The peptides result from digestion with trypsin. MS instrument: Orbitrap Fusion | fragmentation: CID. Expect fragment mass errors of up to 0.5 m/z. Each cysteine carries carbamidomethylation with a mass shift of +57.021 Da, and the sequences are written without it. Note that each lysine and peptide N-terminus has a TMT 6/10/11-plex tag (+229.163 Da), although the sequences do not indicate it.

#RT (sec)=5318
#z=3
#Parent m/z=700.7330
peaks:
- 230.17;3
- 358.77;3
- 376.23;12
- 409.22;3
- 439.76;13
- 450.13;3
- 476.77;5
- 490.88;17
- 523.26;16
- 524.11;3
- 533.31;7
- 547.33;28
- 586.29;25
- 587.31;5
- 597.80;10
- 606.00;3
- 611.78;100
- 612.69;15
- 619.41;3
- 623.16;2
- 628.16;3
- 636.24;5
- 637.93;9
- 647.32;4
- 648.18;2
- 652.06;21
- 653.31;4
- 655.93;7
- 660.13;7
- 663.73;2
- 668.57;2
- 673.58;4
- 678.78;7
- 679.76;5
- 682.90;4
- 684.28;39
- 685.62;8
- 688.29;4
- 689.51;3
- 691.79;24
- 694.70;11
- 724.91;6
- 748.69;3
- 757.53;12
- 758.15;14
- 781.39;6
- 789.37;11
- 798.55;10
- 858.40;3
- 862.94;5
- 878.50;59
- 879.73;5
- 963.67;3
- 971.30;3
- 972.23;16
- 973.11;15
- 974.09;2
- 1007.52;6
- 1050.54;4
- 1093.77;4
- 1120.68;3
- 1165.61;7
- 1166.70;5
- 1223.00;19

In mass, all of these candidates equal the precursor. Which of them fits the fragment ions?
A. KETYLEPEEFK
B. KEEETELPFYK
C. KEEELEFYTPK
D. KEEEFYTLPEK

Which one? A, KETYLEPEEFK.

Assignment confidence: 99%
Labelled peaks: b2^2 = 358.77, y1 = 376.23, b3^2 = 409.22, y5^2 = 439.76, b4^2 = 490.88, y2 = 523.26, y2 M+1 = 524.11, b5^2 = 547.33, b6^2 = 611.78, y9-H2O^2 or y9-NH3^2 = 684.28, parent-H2O^3 = 694.70, b8^2 = 724.91, y10^2 = 757.53, y4 = 781.39, b9^2 = 789.37, b10^2 = 862.94, y5 = 878.50, y6 = 1007.52, b5 = 1093.77, y7 = 1120.68